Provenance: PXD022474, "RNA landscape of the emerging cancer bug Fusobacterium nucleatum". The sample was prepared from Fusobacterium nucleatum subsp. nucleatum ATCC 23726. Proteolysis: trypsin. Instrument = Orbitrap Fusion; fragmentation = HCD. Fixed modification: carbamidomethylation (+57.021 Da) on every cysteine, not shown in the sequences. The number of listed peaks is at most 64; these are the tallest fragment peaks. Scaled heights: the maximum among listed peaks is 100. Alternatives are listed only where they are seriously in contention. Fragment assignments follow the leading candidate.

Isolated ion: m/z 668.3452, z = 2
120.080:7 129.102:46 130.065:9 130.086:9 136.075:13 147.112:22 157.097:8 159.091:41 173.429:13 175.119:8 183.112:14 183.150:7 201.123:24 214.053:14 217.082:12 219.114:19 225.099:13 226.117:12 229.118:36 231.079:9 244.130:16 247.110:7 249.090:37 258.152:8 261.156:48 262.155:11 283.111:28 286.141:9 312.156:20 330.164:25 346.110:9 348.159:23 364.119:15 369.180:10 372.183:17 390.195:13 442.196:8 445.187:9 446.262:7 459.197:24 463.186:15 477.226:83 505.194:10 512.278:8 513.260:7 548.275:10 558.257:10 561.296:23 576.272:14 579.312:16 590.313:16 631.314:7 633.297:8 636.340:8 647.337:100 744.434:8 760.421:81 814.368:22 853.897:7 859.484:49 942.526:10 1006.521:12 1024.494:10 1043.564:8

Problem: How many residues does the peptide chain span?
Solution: The peptide has 12 residues.

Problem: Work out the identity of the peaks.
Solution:
147.112 → y1
261.156 → y2
390.195 → y3
477.226 → y4
590.313 → y5
647.337 → y6
760.421 → y7
859.484 → y8
1006.521 → y9
229.118 → b2
330.164 → b3
576.272 → b5
129.102 → y1-H2O
130.086 → y1-NH3
244.130 → y2-NH3
372.183 → y3-H2O
942.526 → y9-CH4SO
1043.564 → y10-CH4SO
312.156 → b3-H2O
459.197 → b4-H2O
558.257 → b5-H2O
201.123 → a2
548.275 → a5
636.340 → prec-CH4SO++
217.082 → int. DT
219.114 → int. M[Oxidation]V-CO
231.079 → int. TM[Oxidation]-H2O
247.110 → int. M[Oxidation]V
249.090 → int. TM[Oxidation]
348.159 → int. TM[Oxidation]V
364.119 → int. DTM[Oxidation]
463.186 → int. DTM[Oxidation]V

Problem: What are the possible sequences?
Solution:
- LDTM[Oxidation]VLGISENK, probability 0.99

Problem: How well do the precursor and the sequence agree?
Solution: We calculate m/z 668.3449, so the error is +0.5 ppm.

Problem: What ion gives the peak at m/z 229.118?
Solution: m/z 229.118 is b2: the first 2 residues (LD), charge 1+.